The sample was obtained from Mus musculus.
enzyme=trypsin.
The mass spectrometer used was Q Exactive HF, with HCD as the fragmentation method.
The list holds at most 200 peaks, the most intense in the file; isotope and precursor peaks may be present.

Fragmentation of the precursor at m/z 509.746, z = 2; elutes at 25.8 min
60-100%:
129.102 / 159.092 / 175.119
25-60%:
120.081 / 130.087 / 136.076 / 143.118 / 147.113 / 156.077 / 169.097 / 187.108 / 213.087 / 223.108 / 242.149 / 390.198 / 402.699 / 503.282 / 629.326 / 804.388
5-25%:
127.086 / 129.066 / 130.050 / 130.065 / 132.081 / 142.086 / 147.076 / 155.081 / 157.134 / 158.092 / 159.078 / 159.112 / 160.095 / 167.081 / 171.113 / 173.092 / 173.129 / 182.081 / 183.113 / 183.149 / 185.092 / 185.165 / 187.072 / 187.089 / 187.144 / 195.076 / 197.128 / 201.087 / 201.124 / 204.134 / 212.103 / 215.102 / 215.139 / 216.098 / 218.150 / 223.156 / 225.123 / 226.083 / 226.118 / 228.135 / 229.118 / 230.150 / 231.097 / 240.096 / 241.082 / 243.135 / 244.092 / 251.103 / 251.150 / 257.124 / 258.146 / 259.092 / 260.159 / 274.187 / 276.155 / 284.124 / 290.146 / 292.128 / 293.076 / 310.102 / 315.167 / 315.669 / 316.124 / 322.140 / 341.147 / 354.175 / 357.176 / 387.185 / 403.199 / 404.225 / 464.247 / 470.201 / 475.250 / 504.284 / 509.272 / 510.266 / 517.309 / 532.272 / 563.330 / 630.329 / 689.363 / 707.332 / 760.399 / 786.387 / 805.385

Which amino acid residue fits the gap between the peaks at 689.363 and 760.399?
The observed gap, 71.036, agrees with the residue mass of alanine (A), 71.037.

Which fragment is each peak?
y1 = 147.113, y2 = 276.155, y3 = 390.198, y4 = 503.282, y5 = 689.363, y6 = 760.399, b2 = 259.092, y1-H2O = 129.102, y1-NH3 = 130.087, y2-H2O = 258.146, b2-H2O = 241.082, a2 = 231.097, immonium W = 159.092, immonium W 13C = 160.095, y4 13C = 504.284

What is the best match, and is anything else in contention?
EEAWINEK
Confidence: 99%